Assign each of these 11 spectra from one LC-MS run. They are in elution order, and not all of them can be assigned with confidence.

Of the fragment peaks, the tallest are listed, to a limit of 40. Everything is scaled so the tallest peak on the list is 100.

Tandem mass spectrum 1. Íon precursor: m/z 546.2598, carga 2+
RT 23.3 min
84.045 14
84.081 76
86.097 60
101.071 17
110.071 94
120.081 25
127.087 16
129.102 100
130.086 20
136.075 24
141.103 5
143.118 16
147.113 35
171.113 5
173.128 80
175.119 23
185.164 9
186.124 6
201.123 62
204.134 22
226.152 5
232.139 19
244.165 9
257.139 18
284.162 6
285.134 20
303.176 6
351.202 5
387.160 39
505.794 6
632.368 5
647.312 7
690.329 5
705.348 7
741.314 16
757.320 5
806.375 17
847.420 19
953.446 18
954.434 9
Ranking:
* RDDPEGAFGK (more likely than not)
Labelled peaks: y1 147.113, y2 204.134, y3 351.202, y7 705.348, b3 387.160, b7 741.314, y1-H2O 129.102, y1-NH3 130.086, y2-H2O 186.124, Imm-E-H2O 84.045, Imm-K-NH3 84.081, Imm-F 120.081

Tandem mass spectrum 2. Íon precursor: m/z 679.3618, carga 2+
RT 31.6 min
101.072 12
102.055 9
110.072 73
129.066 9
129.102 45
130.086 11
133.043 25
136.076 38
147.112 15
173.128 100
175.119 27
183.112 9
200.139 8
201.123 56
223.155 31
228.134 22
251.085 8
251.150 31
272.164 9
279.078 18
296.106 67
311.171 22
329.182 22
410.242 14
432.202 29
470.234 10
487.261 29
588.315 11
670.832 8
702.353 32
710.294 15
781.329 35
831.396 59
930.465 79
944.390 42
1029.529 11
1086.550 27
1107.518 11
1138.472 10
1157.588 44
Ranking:
* KEAVYHIVENR (less likely)
* KAEEKNQQAGVR (less likely)
More than one peptide fits the precursor and some of the fragments.
Labelled peaks, assuming the first: y1 175.119, y7 930.465, y8 1029.529, b3 329.182, b3-H2O 311.171, b4-H2O 410.242, Imm-E 102.055, Imm-H 110.072, Imm-Y 136.076

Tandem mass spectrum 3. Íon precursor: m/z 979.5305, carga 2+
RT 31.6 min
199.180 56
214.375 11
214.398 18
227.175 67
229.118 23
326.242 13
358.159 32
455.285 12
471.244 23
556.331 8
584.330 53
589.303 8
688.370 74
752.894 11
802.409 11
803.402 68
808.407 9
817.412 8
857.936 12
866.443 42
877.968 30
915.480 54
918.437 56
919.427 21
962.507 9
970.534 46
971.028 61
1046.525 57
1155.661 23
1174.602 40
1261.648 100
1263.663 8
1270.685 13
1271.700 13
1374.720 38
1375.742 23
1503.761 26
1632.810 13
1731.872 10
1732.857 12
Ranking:
* VELELLC[Carbamidomethyl]LRSWDRLR (about even)
Labelled peaks: y9 1261.648, y10 1374.720, b2 229.118, b4 471.244, b5 584.330, b8 970.534, a5 556.331, prec-NH3^2 971.028

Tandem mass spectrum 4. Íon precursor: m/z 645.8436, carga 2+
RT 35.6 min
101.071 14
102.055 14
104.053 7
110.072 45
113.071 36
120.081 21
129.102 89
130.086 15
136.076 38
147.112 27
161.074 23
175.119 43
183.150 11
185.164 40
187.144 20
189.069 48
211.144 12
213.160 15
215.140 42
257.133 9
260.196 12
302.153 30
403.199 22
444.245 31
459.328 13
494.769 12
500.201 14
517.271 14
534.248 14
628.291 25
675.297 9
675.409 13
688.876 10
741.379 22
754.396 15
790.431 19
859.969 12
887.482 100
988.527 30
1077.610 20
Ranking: unassigned

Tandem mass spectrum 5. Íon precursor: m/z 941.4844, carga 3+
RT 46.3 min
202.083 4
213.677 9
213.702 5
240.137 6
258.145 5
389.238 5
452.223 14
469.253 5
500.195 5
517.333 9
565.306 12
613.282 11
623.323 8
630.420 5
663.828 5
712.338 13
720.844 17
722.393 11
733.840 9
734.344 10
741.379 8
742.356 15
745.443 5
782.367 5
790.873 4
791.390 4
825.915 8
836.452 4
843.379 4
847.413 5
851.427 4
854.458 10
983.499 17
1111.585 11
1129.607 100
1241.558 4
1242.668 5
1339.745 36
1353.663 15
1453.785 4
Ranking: no confident match

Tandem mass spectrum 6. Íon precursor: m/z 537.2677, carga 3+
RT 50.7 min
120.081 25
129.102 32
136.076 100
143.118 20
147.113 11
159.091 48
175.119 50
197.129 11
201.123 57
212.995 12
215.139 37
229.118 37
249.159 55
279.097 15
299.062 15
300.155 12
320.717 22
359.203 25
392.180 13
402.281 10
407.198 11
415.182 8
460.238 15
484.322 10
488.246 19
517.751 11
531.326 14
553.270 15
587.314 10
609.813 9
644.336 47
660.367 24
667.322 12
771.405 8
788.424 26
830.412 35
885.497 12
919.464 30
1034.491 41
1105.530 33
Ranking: none found

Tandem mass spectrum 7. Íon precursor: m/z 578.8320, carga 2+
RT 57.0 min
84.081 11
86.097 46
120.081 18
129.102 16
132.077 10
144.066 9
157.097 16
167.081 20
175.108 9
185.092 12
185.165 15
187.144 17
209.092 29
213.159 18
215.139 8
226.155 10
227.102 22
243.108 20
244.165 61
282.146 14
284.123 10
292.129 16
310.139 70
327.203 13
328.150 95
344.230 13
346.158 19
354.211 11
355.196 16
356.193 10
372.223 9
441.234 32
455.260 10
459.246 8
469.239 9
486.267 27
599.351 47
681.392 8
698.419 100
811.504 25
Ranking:
* MLQIWLQPK (more likely than not)
Labelled peaks: y2 244.165, y3 372.223, b4 486.267, y1-H2O 129.102, y2-H2O 226.155, y3-H2O 354.211, y3-NH3 355.196, b4-NH3 469.239, Imm-K-NH3 84.081, Imm-L/I 86.097

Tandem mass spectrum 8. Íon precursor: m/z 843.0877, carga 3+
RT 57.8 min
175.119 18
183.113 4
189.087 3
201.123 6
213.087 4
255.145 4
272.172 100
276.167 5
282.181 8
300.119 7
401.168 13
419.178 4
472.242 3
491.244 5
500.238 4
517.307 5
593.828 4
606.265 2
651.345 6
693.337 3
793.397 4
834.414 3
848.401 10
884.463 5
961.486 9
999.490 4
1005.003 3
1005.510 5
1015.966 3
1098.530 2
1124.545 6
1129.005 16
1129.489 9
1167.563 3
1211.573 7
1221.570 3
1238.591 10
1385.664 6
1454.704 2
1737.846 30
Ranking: no confident match

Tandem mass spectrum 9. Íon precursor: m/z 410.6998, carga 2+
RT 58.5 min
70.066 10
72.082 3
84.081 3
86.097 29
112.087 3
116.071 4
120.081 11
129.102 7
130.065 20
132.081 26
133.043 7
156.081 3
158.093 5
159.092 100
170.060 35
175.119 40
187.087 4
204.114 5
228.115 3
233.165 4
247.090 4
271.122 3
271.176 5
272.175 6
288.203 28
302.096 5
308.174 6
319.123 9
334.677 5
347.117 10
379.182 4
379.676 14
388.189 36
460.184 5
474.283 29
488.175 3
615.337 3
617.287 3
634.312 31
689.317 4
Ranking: no reliable match

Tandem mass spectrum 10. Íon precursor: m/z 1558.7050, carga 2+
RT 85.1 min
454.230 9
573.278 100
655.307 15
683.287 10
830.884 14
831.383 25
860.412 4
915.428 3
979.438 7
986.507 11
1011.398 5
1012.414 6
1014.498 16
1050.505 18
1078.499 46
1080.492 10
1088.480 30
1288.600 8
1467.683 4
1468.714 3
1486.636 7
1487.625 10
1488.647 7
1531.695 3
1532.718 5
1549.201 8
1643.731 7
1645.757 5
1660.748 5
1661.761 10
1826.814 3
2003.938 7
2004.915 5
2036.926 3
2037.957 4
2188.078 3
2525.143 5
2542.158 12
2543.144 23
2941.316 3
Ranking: unassigned

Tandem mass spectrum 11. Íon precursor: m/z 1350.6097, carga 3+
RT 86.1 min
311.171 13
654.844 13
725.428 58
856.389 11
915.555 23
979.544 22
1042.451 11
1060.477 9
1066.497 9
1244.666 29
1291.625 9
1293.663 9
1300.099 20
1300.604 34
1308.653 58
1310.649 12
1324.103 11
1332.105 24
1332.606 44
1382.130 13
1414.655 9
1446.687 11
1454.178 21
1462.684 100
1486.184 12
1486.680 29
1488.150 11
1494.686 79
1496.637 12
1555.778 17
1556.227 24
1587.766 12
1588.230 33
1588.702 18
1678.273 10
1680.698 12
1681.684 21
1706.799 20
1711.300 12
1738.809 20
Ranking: no reliable match

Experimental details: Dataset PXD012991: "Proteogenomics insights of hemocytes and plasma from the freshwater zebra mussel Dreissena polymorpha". Species: Dreissena polymorpha. The proteins were cleaved with trypsin. Acquisition instrument: Q Exactive.